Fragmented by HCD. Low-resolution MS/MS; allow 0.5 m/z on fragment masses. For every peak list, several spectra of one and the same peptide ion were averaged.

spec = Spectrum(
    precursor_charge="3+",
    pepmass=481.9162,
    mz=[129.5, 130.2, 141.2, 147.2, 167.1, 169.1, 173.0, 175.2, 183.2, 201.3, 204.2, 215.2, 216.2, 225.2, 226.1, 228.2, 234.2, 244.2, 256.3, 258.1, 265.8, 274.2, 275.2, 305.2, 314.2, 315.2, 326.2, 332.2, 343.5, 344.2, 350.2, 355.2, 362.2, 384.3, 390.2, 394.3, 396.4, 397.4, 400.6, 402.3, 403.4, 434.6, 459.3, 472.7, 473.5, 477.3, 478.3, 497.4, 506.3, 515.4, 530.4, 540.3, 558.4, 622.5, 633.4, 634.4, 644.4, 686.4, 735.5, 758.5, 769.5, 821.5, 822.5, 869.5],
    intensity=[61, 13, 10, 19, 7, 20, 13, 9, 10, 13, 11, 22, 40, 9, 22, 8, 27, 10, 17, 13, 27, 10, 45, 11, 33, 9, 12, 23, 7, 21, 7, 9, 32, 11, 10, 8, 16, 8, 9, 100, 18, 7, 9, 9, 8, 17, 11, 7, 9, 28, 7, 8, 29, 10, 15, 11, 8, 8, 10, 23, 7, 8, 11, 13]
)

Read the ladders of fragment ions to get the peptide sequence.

For the precursor at m/z 481.9162 in charge state 3+, the neutral mass is 1442.727 Da.

Beginning at water plus a proton (19.018), read the y ions from the C-terminus:
y1 147.2: +128.2 = K/Q
y2 234.2: +87.0 = S
y3 305.2: +71.0 = A
y4 402.3: +97.1 = P
y5 515.4: +113.1 = L/I
y6 644.4: +129.0 = E
y7 758.5: +114.1 = N
From the last y ion up to MH+: 685.2 = unidentified residues

Take a proton (1.007) as the start and read the b series from the N-terminus:
b2 275.2: +274.2 = a mass that would fit H + H
b3 362.2: +87.0 = S
b4 459.3: +97.1 = P
b5 558.4: +99.1 = V
b6 686.4: +128.0 = K/Q

Partial sequence: <gap 274.2>SPV(K/Q)NELPAS(K/Q). Mass does not tell L from I, so L stands for either.

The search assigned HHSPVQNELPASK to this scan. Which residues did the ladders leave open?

274.2 = HH (calculated 274.118)
Total: 1442.727 Da calculated, 1442.727 Da from the precursor.

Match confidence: secure
Identified fragments: 147.2 is y1+, 216.2 is y2-H2O+, 234.2 is y2+, 275.2 is b2+, 305.2 is y3+, 362.2 is b3+, 384.3 is y4-H2O+, 402.3 is y4+, 403.4 is y4+ M+1, 459.3 is b4+, 497.4 is y5-H2O+, 515.4 is y5+, 530.4 is a5+, 540.3 is b5-H2O+, 558.4 is b5+, 644.4 is y6+, 686.4 is b6+, 758.5 is y7+, 869.5 is y8-NH3+